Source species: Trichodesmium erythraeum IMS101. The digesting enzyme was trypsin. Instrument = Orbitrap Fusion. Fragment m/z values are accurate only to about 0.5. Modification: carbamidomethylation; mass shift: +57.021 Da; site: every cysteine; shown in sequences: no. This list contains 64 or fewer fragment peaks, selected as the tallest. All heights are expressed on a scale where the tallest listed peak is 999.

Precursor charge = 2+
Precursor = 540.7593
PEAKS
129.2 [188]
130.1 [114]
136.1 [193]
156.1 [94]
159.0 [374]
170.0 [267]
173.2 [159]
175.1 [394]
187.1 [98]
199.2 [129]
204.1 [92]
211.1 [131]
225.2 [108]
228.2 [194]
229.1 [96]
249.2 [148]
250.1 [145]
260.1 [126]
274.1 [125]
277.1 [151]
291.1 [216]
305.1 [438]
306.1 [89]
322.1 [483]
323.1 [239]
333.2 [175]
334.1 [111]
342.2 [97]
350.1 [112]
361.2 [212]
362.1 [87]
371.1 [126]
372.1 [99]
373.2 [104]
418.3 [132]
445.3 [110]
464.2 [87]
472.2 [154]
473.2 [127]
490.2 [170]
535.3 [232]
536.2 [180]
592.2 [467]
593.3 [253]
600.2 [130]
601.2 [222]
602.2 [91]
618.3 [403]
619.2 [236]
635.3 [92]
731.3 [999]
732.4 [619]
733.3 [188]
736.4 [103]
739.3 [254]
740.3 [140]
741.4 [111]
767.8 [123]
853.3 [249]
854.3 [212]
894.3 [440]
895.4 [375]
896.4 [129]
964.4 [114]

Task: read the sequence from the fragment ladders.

The precursor is at m/z 540.7593, its charge is 2+, and its neutral mass is 1079.504 Da.

y fragments, read from the C-terminus, starting with one water and one proton (19.018):
y1 175.1: +156.1 = R
y? 361.2: +186.1 = a gap that fits W, or A + D, or E + G, or S + V (order open)
y? 490.2: +129.0 = E
y? 618.3: +128.1 = K/Q
y? 731.3: +113.0 = L/I
y? 894.3: +163.0 = Y
Mass difference, last y ion to MH+: 186.2 = W

Sequence with mass gaps: WYL(K/Q)E[gap 186.1]R. Any L could be I.

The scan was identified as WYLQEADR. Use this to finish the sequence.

Gap 186.1 -> AD (186.064)
The whole peptide comes to 1079.504 Da, against 1079.504 measured.

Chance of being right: 99%
Interpreted peaks:
136.1	imm Y
175.1	y1
322.1	a2
350.1	b2
361.2	y3
445.3	b3-H2O
472.2	y4-H2O
490.2	y4
600.2	y5-H2O
601.2	y5-NH3
602.2	y5-NH3 isotope
618.3	y5
731.3	y6
732.4	y6 isotope
894.3	y7